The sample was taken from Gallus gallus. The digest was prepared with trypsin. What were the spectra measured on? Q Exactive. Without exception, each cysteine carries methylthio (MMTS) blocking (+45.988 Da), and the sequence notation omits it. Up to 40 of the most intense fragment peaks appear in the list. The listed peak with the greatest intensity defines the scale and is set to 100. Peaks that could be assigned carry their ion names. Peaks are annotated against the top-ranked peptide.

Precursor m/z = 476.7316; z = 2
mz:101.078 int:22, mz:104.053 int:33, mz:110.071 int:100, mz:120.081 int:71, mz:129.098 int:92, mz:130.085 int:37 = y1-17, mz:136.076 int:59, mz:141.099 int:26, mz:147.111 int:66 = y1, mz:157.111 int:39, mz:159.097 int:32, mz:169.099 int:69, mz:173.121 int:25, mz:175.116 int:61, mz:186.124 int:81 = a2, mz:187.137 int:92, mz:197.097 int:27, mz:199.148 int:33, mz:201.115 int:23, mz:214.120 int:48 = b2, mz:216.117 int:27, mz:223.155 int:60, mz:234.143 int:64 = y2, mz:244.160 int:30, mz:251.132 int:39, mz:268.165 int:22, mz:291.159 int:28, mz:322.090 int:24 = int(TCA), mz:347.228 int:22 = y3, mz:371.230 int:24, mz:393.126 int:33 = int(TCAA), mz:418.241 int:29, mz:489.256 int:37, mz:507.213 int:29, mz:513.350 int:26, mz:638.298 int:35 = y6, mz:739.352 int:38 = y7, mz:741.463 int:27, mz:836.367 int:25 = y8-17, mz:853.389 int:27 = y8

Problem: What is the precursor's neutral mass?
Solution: (m/z − 1.00728) × 2 = 951.449 Da.

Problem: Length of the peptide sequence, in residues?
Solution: Its length is 9 residues.

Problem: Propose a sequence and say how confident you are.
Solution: VNTCAAISK
How sure: confident